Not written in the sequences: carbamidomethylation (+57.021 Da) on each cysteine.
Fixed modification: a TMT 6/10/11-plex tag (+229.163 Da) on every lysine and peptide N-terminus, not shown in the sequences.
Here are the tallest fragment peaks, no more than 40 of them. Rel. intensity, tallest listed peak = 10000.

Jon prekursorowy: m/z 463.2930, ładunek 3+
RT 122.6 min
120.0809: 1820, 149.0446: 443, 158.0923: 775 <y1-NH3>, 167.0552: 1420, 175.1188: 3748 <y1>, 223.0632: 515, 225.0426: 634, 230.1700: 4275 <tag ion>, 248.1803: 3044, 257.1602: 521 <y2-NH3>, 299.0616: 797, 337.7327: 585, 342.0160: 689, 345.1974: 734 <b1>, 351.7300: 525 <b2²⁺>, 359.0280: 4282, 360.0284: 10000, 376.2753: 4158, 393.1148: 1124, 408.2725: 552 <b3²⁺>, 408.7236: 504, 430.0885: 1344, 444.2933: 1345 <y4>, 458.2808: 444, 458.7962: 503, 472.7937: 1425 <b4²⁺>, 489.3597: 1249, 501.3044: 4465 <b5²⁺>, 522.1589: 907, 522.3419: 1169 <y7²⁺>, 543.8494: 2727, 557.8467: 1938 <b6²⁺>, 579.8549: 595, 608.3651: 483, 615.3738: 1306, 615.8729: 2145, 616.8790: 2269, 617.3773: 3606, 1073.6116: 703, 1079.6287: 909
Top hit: DKLEGLVR
Conf.: 99%
PTMs: only the fixed ones
Elemental formula: C56[13C]8H112N14[15N]2O17
Intensity explained: 30%
Bonds covered: 7 of 7
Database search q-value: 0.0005

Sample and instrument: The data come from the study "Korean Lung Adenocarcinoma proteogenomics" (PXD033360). Origin (species): Homo sapiens. Recorded for this sample: material: lung tissue; clinical group: never-smoker lung adenocarcinoma without EGFR or ALK alteration; extract: tryptic peptides, high-pH reversed-phase fraction, global proteome; fraction: 8. The peptides come from proteins digested with trypsin. Acquired on Q Exactive with HCD.